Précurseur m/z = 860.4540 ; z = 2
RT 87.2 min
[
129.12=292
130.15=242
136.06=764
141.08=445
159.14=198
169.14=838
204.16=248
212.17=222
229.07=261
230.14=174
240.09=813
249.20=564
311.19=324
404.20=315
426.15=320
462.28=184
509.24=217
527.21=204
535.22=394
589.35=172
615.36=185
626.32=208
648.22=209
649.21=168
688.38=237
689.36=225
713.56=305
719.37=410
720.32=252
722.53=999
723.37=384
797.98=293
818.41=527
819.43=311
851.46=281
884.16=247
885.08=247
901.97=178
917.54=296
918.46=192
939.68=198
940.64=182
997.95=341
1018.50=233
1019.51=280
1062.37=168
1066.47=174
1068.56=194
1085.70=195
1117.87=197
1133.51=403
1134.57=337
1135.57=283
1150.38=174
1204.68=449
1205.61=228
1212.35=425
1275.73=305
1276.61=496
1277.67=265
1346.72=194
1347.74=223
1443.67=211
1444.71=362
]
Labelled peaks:
- 204.16: y2 +GK
- 404.20: y4 +AE
- 535.22: y5 +M
- 648.22: y6 +I
- 719.37: y7 +A
- 818.41: y8 +V
- 917.54: y9 +V
- 1018.50: y10 +T
- 1133.51: y11 +D
- 1204.68: y12 +A
- 1275.73: y13 +A
- 1346.72: y14 +A
- 1443.67: y15 +P
- 722.53: y15^2
- 129.12: y1-18
- 249.20: a2
- 851.46: parent-18^2
- 136.06: imm(Y)
- 819.43: y8+i
- 918.46: y9+i
- 1134.57: y11+i
- 1205.61: y12+i
Assignment: LYPAAADTVVAIMAEGK
ID confidence: 0.99
Modifications: none | Chemical formula: C77H126N18O24S | Intensity explained: 41% | Cleavages seen: 13 of 16 | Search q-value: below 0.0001 | Protein: Malignant T-cell-amplified sequence 1-A (mcts1-a, Q5PPY1) | Position in protein: 123-139 | Protein's organism: Xenopus laevis | Neutral mass: 1718.893 Da

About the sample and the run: Source species: Xenopus laevis. Sample conditions: material: egg extract; extract: biotinylated H3.3 N-terminal tail peptide pull-down, streptavidin beads. Digestion was done with trypsin. The spectra come from Orbitrap Fusion, and fragmentation was by HCD. The fragment scans are low resolution (about ±0.5 m/z).